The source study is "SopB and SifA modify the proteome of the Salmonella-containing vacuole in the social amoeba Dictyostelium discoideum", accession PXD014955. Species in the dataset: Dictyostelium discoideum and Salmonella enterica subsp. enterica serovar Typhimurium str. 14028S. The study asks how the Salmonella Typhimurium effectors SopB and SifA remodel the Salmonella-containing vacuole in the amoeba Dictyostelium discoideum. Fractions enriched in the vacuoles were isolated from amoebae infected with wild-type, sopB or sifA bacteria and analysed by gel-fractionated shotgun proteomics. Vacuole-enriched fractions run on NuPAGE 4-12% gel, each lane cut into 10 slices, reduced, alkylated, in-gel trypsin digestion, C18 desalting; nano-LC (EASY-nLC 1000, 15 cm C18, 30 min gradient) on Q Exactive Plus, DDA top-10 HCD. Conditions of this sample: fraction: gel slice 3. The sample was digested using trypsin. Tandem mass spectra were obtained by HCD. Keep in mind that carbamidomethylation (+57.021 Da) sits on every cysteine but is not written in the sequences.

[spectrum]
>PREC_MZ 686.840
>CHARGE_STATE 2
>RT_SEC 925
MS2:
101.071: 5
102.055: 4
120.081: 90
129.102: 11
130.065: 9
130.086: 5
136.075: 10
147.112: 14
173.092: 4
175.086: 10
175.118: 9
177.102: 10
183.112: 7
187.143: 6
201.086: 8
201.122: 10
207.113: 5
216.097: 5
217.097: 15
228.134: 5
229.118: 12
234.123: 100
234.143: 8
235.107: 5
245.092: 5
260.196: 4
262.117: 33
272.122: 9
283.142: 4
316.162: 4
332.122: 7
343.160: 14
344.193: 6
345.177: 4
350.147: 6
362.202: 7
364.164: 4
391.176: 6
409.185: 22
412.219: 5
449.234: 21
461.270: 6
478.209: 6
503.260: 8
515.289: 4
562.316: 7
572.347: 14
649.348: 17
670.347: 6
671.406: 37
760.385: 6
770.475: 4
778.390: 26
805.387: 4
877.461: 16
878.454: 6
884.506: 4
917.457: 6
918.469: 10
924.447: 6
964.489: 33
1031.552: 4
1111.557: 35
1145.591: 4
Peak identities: {"101.071": "Q immonium", "102.055": "E immonium", "120.081": "F immonium", "129.102": "y1-H2O+", "130.086": "y1-NH3+", "147.112": "y1+", "183.112": "SL-H2O internal", "201.122": "SL internal", "207.113": "FS-CO internal", "216.097": "SQ internal", "217.097": "FS-H2O internal", "229.118": "VE internal", "234.123": "a2+", "234.143": "y2+", "235.107": "FS internal", "245.092": "b2-NH3+", "262.117": "b2+", "344.193": "y3-H2O+", "345.177": "y3-NH3+", "362.202": "y3+", "391.176": "b3-H2O+", "409.185": "b3+", "449.234": "y4+", "478.209": "b4-H2O+", "562.316": "y5+", "649.348": "y6+", "760.385": "y7-H2O+", "778.390": "y7+", "877.461": "y8+", "924.447": "b8+", "964.489": "y9+", "1111.557": "y10+"}
Potential peptides:
1) NFFSVESLSQSK (firm)
Mods: none | Elemental formula: C61H93N15O21 | Intensity explained: 69% | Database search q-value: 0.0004 | Protein match: Uncharacterized protein (DDB_G0291175, Q54F09) | Protein positions: 359-370 | Organism: Dictyostelium discoideum
Likely co-fragmented peptide: AEAAIIEAESEIK (2+), giving b2+ 201.086, y2+ 260.196, b3+ 272.122, b4+ 343.160, y7+ 805.387, y8+ 918.469, y9+ 1031.552